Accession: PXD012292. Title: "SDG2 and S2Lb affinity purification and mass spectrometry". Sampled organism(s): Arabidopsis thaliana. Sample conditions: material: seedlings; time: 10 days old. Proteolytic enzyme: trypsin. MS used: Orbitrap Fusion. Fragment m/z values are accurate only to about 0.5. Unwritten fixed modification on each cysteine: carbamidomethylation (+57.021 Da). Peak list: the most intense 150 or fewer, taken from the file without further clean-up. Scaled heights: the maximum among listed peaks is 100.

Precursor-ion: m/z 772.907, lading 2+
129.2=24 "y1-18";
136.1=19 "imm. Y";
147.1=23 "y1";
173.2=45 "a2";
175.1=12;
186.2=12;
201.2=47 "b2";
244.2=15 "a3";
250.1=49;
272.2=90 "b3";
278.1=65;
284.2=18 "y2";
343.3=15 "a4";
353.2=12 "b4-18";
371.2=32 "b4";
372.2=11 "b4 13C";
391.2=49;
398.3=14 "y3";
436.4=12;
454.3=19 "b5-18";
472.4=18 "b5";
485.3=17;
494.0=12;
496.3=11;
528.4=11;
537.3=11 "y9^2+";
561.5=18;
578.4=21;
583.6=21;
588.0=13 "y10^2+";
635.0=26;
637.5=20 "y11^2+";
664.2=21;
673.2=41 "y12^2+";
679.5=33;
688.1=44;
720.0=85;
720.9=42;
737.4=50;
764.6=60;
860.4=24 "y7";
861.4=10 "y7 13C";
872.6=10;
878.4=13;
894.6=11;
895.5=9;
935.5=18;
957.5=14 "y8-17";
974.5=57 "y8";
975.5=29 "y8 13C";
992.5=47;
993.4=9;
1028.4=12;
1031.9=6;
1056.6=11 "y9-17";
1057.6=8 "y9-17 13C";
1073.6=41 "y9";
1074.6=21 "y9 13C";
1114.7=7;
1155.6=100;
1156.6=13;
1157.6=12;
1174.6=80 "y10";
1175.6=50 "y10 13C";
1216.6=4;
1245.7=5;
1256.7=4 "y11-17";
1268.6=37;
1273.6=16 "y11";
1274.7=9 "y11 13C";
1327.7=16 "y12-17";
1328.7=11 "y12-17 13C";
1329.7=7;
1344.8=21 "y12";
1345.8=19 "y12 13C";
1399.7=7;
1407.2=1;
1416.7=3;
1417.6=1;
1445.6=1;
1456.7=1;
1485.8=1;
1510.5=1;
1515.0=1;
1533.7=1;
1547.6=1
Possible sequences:
1. TVAVTVNGEIYNHK (0.99)
PTMs: none | Molecular formula: C68H109N19O22 | Backbone bonds with an ion: 9 of 13 | Order not fixed by the main ion series: T1-V2, G8-Y11